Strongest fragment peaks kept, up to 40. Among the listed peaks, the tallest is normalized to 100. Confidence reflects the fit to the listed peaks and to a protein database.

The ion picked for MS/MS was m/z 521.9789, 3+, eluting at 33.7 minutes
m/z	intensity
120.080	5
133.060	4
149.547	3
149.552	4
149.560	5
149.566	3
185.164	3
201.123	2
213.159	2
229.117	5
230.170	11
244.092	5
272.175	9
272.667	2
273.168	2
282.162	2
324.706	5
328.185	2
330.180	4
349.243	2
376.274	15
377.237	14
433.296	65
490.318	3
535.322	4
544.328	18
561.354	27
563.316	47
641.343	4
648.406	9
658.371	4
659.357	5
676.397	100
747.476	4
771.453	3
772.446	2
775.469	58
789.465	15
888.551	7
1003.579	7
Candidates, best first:
1. (tmt)-FWIVLDQGK(tmt) - 99%
Modifications: a TMT 6/10/11-plex tag on the N-terminus and a TMT 6/10/11-plex tag on K9; Monoisotopic mass: 1562.9226 Da; Precursor error: -5.0 ppm; Intensity explained: 91%; Source protein: ADP-ribosylation factor GTPase-activating protein (CTHT_0054320, G0SBP6); Protein positions: 597-605; Organism: Chaetomium thermophilum; Measured neutral mass: 1562.915 Da; Residues whose order the peaks leave open: none
Labelled peaks: 376.274 -> y1+ | 433.296 -> y2+ | 561.354 -> y3+ | 789.465 -> y5+ | 377.237 -> b1+ | 563.316 -> b2+ | 676.397 -> b3+ | 775.469 -> b4+ | 888.551 -> b5+ | 1003.579 -> b6+ | 544.328 -> y3-NH3+ | 272.667 -> y3-NH3++ | 658.371 -> y4-H2O+ | 659.357 -> y4-NH3+ | 330.180 -> y4-NH3++ | 771.453 -> y5-H2O+ | 349.243 -> a1+ | 535.322 -> a2+ | 648.406 -> a3+ | 747.476 -> a4+ | 185.164 -> internal IV-CO | 201.123 -> internal LD-CO | 213.159 -> internal IV | 229.117 -> internal LD | 244.092 -> internal DQ | 328.185 -> internal VLD | 120.080 -> imm F | 230.170 -> whole tag

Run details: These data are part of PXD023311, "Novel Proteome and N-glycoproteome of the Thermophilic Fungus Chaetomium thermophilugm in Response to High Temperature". The sample under study is from Thermochaetoides thermophila. Recorded for this sample: strain: CGMCC 3.17990; material: mycelium; medium: CCM medium; time: 3 days growth; temperature: 30, 50 and 55 °C mixed in one TMT set; fraction: 6. For digestion, trypsin was used. Spectra were acquired by HCD fragmentation; the instrument was Q Exactive Plus.